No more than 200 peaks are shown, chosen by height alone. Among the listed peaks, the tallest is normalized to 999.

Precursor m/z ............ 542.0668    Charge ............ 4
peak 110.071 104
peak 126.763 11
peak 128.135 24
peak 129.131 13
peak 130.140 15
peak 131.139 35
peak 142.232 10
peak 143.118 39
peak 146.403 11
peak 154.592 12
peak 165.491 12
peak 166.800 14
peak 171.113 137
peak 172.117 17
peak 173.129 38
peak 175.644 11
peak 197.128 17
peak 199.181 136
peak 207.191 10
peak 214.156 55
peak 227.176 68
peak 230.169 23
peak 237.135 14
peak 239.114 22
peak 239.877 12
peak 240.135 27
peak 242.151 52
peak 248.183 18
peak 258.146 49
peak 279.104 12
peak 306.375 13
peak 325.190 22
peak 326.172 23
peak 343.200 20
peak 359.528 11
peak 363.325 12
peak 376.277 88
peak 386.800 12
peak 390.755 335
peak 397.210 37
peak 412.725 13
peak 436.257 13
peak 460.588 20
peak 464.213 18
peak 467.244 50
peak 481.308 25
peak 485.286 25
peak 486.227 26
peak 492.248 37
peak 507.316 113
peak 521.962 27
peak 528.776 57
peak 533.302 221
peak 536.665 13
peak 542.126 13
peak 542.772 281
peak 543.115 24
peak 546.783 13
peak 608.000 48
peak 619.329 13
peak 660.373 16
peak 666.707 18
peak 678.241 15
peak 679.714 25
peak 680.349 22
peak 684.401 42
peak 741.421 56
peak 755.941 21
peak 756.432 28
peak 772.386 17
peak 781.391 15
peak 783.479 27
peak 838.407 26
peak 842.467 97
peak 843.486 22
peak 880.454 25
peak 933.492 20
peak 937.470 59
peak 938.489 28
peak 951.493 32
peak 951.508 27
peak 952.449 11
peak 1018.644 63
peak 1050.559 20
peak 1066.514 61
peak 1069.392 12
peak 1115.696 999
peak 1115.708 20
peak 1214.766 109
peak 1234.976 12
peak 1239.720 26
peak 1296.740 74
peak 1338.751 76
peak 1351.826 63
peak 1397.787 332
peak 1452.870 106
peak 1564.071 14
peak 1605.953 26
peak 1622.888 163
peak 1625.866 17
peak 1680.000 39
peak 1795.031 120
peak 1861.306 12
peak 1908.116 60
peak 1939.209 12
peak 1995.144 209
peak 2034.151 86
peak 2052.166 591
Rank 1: IGSLDNITHVPGGGNK[+229.1629]K[+229.1629]
ID confidence: confident, 99%
Calculated monoisotopic mass: 2164.2370 Da | Error: +0.5 ppm | Backbone bonds with an ion: 12 of 16 | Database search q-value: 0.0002 | Protein: Microtubule-associated protein tau (Mapt, P10637) | Location: 646-662 | Taxon: Mus musculus | Observed mass: 2164.238 Da | Residues the ladder does not order: G12-K16
Labelled peaks:
| m/z | ion |
|---|---|
| 110.071 | immonium H |
| 128.135 | reporter |
| 129.131 | reporter |
| 130.140 | reporter |
| 131.139 | reporter |
| 143.118 | a(2)+ |
| 171.113 | b(2)+ |
| 172.117 | b(2)+ 13C |
| 197.128 | int. VP |
| 230.169 | whole tag |
| 237.135 | int. HV |
| 239.114 | int. TH |
| 240.135 | b(3)-H2O+ |
| 258.146 | b(3)+ |
| 376.277 | y(1)+ |
| 467.244 | b(9)-H2O++ |
| 783.479 | y(11)++ |
| 951.493 | b(9)+ |
| 1018.644 | y(6)+ |
| 1050.559 | b(10)+ |
| 1115.696 | y(7)+ |
| 1214.766 | y(8)+ |
| 1351.826 | y(9)+ |
| 1452.870 | y(10)+ |
| 1680.000 | y(12)+ |
| 1795.031 | y(13)+ |
| 1908.116 | y(14)+ |
| 1995.144 | y(15)+ |
| 2034.151 | y(16)-H2O+ |
| 2052.166 | y(16)+ |

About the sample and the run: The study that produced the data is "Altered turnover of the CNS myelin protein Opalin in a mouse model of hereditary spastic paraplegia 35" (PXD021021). Organism(s): Mus musculus. Recorded for this sample: material: brain myelin; mixed conditions: wild type and FA2H knockout at 6, 13 and 17 months. Protease: trypsin. The peptides were measured on LTQ Orbitrap Velos. Fragments with a clear isotope pattern were recalculated as singly charged ions.